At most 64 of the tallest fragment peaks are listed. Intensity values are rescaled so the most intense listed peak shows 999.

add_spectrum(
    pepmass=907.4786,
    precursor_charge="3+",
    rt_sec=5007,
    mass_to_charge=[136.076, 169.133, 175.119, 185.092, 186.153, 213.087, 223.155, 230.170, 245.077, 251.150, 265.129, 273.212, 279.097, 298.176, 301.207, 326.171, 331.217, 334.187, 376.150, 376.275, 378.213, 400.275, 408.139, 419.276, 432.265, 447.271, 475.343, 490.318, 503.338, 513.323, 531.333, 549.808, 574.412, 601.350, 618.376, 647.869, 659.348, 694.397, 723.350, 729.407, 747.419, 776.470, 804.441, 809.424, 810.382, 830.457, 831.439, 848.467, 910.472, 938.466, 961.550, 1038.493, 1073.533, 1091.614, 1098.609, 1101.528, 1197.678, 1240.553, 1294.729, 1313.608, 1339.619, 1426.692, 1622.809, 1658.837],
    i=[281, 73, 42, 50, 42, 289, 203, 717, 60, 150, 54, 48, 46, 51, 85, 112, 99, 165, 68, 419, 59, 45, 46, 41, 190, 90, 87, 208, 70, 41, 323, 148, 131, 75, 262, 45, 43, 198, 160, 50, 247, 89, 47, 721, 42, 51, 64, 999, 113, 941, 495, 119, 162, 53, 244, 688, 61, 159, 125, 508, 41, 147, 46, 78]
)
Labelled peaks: 136.08: Y immonium, 185.09: PD-CO internal, 213.09: PD internal, 223.16: HI-CO internal, 230.17: cleaved tag, 245.08: DE internal, 251.15: HI internal, 279.10: YD internal, 326.17: PDL internal, 331.22: b1, 334.19: PVH internal, 376.15: YPD internal, 376.28: y1, 408.14: YDE internal, 432.27: b2, 447.27: LPVH internal, 490.32: y2, 503.34: a3, 513.32: b3-H2O, 531.33: b3, 549.81: y7++, 601.35: y3-NH3, 618.38: y3, 647.87: y9++, 659.35: PDLPVH internal, 694.40: b4, 729.41: y4-H2O, 747.42: y4, 809.42: b5, 830.46: y5-H2O, 831.44: y5-NH3, 848.47: y5, 910.47: a6, 938.47: b6, 961.55: y6, 1073.53: a7, 1098.61: y7, 1101.53: b7, 1197.68: y8, 1294.73: y9, 1313.61: b9, 1426.69: b10, 1622.81: b12
Peptide call: (tmt)-TTVYDEYPDLPVHITEQNK(tmt) - confident, 99%
Calculated mass: 2719.4111 Da | Explained intensity: 87% | Bonds covered: 17 of 18 | Precursor neutral mass: 2719.414 Da | Residues whose order the peaks leave open: P8-D9

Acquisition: Sample origin: Drosophila melanogaster. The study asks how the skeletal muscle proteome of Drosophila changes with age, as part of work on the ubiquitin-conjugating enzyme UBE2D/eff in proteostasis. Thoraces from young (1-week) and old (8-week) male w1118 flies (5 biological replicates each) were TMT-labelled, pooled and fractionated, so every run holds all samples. Sample details: run type: fraction series; strain: w1118; material: thorax (skeletal muscle), male; mixed conditions: age 1 week and 8 weeks; fraction: 10. Peptides were generated by digestion with trypsin. Mass spectrometer Orbitrap Fusion, fragmentation HCD.